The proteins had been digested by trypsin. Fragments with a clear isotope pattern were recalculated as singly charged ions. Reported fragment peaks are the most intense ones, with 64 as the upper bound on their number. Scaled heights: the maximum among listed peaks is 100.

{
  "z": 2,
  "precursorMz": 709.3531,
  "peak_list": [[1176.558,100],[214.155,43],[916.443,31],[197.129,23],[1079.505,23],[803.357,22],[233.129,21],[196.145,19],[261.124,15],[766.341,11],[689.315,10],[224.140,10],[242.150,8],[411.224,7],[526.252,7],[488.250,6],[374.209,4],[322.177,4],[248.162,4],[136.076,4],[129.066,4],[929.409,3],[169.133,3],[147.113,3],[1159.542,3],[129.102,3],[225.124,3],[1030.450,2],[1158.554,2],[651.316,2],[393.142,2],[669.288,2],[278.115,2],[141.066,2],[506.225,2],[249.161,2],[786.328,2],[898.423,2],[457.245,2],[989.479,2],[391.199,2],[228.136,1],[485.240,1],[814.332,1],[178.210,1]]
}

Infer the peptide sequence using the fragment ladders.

Precursor: m/z 709.3531; charge: 2+; neutral mass: 1416.692 Da.

y ions read from the C-terminal end; the starting point is water plus a proton (19.018):
y1 147.113: +128.095 = K
y2 248.162: +101.049 = T
y3 411.224: +163.062 = Y
y4 526.252: +115.028 = D
y5 689.315: +163.063 = Y
y6 803.357: +114.042 = N
y7 916.443: +113.086 = L/I
y8 1079.505: +163.062 = Y
y9 1176.558: +97.053 = P
From the last y ion to the whole peptide (MH+): 241.14 = maybe L/I + Q; order not shown

From these steps alone: [241.14]PYLNYDYTK. Leu and Ile weigh the same, so both are written L.

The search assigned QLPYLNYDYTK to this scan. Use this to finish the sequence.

- QL: calculated 241.143, observed 241.14
Total: 1416.693 Da calculated, 1416.692 Da from the precursor.

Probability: 99%
Peak labels:
147.113: y1
248.162: y2
411.224: y3
526.252: y4
689.315: y5
803.357: y6
916.443: y7
1079.505: y8
1176.558: y9
242.150: b2
129.102: y1-H2O
786.328: y6-NH3
898.423: y7-H2O
1158.554: y9-H2O
1159.542: y9-NH3
224.140: b2-H2O
225.124: b2-NH3
322.177: b3-NH3
485.240: b4-NH3
989.479: b8-H2O
214.155: a2
228.136: int LN
233.129: int PY-CO
261.124: int PY
278.115: int NY
374.209: int LPY
391.199: int YLN
393.142: int NYD
488.250: int PYLN
506.225: int LNYD
651.316: int PYLNY
766.341: int PYLNYD
136.076: Imm-Y